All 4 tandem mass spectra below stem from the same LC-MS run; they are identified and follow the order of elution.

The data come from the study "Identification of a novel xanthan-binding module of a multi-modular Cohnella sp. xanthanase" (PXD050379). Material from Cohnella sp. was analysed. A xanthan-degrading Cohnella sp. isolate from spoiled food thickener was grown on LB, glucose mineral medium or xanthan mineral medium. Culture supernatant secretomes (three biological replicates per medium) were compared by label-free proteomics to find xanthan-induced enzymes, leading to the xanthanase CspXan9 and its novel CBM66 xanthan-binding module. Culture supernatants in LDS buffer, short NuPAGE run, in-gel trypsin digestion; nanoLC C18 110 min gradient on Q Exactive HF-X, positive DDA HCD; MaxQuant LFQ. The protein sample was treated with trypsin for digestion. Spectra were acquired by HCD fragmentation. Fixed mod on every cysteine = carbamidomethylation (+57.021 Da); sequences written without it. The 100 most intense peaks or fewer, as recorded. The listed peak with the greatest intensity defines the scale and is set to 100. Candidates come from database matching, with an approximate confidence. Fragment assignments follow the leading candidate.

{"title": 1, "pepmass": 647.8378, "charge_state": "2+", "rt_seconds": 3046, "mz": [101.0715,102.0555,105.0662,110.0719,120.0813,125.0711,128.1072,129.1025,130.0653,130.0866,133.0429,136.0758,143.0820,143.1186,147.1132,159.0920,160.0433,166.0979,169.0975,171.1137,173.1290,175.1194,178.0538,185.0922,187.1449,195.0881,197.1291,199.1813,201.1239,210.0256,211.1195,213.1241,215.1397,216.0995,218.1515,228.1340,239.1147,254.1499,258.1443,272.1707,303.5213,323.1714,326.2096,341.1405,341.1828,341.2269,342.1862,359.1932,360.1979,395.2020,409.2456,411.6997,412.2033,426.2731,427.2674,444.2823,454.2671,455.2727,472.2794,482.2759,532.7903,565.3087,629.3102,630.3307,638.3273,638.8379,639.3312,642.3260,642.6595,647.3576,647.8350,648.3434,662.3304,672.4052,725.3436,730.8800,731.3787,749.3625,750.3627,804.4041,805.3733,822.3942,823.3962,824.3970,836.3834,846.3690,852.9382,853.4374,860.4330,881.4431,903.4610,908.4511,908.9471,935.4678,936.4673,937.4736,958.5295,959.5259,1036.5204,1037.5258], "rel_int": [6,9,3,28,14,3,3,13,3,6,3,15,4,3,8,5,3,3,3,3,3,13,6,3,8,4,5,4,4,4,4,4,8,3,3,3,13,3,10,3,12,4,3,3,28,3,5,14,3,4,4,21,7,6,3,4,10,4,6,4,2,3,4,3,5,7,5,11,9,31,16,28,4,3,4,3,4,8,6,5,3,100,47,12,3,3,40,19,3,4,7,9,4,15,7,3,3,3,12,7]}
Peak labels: y1 +R 175.1194 | y3 +YG 395.2020 | y5 +GI 565.3087 | y6 +C 725.3436 | y7 +P 822.3942 | y7^2 411.6997 | y8 +L 935.4678 | y9 +T 1036.5204 | b3 +SGL 258.1443 | b4 +T 359.1932 | b5 +L 472.2794 | y7-NH3 805.3733 | b4-H2O 341.1828 | b5-H2O 454.2671 | b9-H2O 881.4431 | a5 444.2823 | p-H2O^2 638.3273 | immonium C(cam) 133.0429 | immonium Y 136.0758 | b4-H2O 13C 342.1862 | b4 13C 360.1979 | y7^2 13C 412.2033 | b5-H2O 13C 455.2727 | y7 13C 823.3962 | y7 13C2 824.3970 | y8 13C 936.4673 | y8 13C2 937.4736 | y9 13C 1037.5258
Rank 1: SGLTLPCGIYGR picked at isotope +1
Confidence in the match: very high

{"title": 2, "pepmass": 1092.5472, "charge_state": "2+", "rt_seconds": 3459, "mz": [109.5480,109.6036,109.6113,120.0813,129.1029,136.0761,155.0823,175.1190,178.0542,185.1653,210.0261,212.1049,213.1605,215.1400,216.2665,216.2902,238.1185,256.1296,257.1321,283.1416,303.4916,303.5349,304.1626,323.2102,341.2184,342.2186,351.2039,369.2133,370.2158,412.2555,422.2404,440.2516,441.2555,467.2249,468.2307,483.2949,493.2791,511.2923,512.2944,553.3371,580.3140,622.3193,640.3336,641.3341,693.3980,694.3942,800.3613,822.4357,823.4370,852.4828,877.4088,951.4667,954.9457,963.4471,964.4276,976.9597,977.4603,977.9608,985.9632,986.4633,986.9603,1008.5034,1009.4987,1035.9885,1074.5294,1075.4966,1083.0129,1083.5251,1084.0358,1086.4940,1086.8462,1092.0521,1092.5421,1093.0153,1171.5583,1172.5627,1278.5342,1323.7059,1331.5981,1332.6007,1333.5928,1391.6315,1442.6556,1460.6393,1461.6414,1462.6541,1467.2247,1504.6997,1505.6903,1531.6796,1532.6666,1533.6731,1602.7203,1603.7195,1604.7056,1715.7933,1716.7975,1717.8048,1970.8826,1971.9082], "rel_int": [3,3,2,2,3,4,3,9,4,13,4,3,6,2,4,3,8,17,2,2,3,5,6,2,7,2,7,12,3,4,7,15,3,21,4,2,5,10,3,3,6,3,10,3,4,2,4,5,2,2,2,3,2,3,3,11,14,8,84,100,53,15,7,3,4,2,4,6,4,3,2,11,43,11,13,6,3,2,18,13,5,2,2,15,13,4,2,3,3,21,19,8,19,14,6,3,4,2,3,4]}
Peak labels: y1 +R 175.1190 | y2 +E 304.1626 | y3 +Y 467.2249 | y4 +I 580.3140 | y5 +L 693.3980 | y6 +E 822.4357 | y8 +GE 1008.5034 | y9 +Y 1171.5583 | y10 +C 1331.5981 | y11 +E 1460.6393 | y12 +A 1531.6796 | y13 +A 1602.7203 | y14 +L 1715.7933 | y17^2 +PGT 985.9632 | b2 +IV 213.1605 | b9 852.4828 | y17-H2O^2 976.9597 | a2 185.1653 | p-NH3^2 1083.5251 | int(PG) 155.0823 | int(TL) 215.1400 | int(PGT-H2O) 238.1185 | int(PGT) 256.1296 | int(PGTL) 369.2133 | int(PGTLA) 440.2516 | int(PGTLAA) 511.2923 | immonium Y 136.0761 | int(PGT) 13C 257.1321 | int(PGTL) 13C 370.2158 | int(PGTLA) 13C 441.2555 | y3 13C 468.2307 | int(PGTLAA) 13C 512.2944 | y6 13C 823.4370 | y17-H2O^2 13C 977.4603 | y17-H2O^2 13C2 977.9608 | y17^2 13C 986.4633 | y17^2 13C2 986.9603 | y8 13C 1009.4987 | p-NH3^2 13C 1084.0358 | y9 13C 1172.5627 | y10 13C 1332.6007 | y10 13C2 1333.5928 | y11 13C 1461.6414 | y11 13C2 1462.6541 | y13 13C 1603.7195 | y14 13C 1716.7975 | y14 13C2 1717.8048
Rank 1: IVPGTLAAECYGEELIYER picked at isotope +1
Confidence in the match: very high

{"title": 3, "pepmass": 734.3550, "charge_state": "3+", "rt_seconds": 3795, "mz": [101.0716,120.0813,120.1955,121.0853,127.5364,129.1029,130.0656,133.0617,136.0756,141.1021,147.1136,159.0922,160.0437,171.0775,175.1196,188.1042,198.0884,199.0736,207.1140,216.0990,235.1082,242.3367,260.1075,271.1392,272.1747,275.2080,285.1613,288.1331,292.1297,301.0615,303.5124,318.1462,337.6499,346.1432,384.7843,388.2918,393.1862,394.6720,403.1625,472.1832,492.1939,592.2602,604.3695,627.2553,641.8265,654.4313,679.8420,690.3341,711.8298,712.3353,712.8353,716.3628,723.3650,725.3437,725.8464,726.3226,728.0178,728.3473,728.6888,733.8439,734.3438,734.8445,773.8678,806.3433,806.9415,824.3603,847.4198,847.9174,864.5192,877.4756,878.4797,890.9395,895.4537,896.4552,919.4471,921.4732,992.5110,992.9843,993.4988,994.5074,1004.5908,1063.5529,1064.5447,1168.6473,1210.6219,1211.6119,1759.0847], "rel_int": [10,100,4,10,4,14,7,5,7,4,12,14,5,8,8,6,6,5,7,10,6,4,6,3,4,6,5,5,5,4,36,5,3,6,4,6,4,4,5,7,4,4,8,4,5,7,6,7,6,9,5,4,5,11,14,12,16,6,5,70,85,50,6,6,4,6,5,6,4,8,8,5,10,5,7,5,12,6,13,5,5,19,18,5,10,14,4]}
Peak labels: y1 +K 147.1136 | y2 +K 275.2080 | y3 +L 388.2918 | y5 +SE 604.3695 | y7 +SW 877.4756 | y8 +D 992.5110 | y9 +A 1063.5529 | y10 +F 1210.6219 | b2 +QS 216.0990 | y1-H2O 129.1029 | b2-H2O 198.0884 | b2-NH3 199.0736 | b3-NH3 346.1432 | b4-NH3 403.1625 | b8-H2O 824.3603 | a1 101.0716 | a2 188.1042 | p-NH3^3 728.0178 | int(SF-CO) 207.1140 | int(SF) 235.1082 | int(SFG) 292.1297 | immonium F 120.0813 | immonium W 159.0922 | immonium F 13C 121.0853 | p-NH3^3 13C 728.3473 | y7 13C 878.4797
Rank 1: QSFGSFTSFFADSWSELKK picked at isotope +2
Confidence in the match: very high

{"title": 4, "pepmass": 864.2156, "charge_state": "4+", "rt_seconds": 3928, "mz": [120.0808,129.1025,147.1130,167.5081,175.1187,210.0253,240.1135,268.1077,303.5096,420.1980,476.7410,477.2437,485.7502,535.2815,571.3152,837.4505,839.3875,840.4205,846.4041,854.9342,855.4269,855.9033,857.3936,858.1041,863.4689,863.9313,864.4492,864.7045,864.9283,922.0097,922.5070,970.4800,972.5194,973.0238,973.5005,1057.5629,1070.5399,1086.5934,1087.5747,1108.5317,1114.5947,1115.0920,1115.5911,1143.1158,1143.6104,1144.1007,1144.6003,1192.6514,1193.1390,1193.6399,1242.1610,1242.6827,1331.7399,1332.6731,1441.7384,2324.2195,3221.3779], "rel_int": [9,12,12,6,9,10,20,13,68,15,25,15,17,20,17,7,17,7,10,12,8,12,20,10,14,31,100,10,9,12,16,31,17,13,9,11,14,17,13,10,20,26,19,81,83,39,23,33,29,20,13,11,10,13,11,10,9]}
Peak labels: y1 +R 175.1187 | y5 571.3152 | y17^2 922.0097 | y18^2 +T 972.5194 | y20^2 +GL 1057.5629 | y22^2 +GG 1114.5947 | y23^2 +G 1143.1158 | y24^2 +V 1192.6514 | y25^2 +V 1242.1610 | b9 857.3936 | b10 +I 970.4800 | b10^2 485.7502 | b11^2 +V 535.2815 | b30^2 1441.7384 | b9-H2O 839.3875 | b9-H2O^2 420.1980 | b10-H2O^2 476.7410 | immonium F 120.0808 | b10-H2O^2 13C 477.2437 | y17^2 13C 922.5070 | y18^2 13C 973.0238 | y22^2 13C 1115.0920 | y22^2 13C2 1115.5911 | y23^2 13C 1143.6104
Rank 1: ASKDPADATIVVGGGGLTGIELVGEFADKLPEVAR picked at isotope +1
Confidence in the match: high